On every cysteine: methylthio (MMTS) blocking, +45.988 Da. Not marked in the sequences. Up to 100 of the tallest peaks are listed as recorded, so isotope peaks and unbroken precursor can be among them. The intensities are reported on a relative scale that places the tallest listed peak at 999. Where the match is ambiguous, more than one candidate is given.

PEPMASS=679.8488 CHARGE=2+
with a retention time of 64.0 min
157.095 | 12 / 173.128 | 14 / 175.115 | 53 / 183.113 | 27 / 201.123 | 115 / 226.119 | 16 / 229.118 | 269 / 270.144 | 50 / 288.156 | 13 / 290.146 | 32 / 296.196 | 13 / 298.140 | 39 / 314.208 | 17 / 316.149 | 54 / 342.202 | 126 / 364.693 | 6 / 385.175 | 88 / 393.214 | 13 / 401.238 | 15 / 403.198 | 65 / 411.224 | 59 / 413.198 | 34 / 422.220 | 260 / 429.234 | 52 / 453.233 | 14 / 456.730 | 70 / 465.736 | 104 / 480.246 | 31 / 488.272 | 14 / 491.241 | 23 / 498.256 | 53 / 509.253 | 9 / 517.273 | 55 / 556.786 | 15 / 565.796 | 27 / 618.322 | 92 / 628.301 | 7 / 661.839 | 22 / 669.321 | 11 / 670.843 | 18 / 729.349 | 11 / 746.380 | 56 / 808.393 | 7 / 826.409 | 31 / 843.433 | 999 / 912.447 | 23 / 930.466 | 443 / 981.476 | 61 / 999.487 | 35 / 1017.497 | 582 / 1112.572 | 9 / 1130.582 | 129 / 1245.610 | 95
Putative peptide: LDLSSPQTNLDR (firm)
Mods: none
Calculated monoisotopic mass: 1357.6838 Da
Error: -0.5 ppm
Backbone bonds with an ion: 9 of 11
Neutral mass: 1357.683 Da
Fragment assignments: a2 at 201.123, int PQ at 226.119, b2 at 229.118, int LSS-H2O at 270.144, int LSS at 288.156, y2 at 290.146, int DLS-H2O at 298.140, a3 at 314.208, int DLS at 316.149, b3 at 342.202, a4 at 401.238, b4-H2O at 411.224, y7++ at 422.220, b4 at 429.234, y8-H2O++ at 456.730, y8++ at 465.736, b5-H2O at 498.256, y9++ at 509.253, y4 at 517.273, y10-H2O++ at 556.786, y10++ at 565.796, y5 at 618.322, int PQTNLD at 669.321, precursor-H2O++ at 670.843, y6-NH3 at 729.349, y6 at 746.380, y7-NH3 at 826.409, y7 at 843.433, y8-H2O at 912.447, y8 at 930.466, y9-H2O at 999.487, y9 at 1017.497, y10-H2O at 1112.572, y10 at 1130.582, y11 at 1245.610

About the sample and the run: Species of origin: Paramecium triaurelia. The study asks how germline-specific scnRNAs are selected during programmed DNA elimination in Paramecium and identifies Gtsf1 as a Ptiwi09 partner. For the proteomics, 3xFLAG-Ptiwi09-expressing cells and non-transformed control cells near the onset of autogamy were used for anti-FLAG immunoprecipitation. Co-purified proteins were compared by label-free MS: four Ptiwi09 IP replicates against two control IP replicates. Sample details: strain: 51; material: whole cells; time: about 1.5 h before onset of autogamy; extract: anti-FLAG immunoprecipitation. Protein digestion was performed with trypsin. Instrument used: LTQ Orbitrap Elite.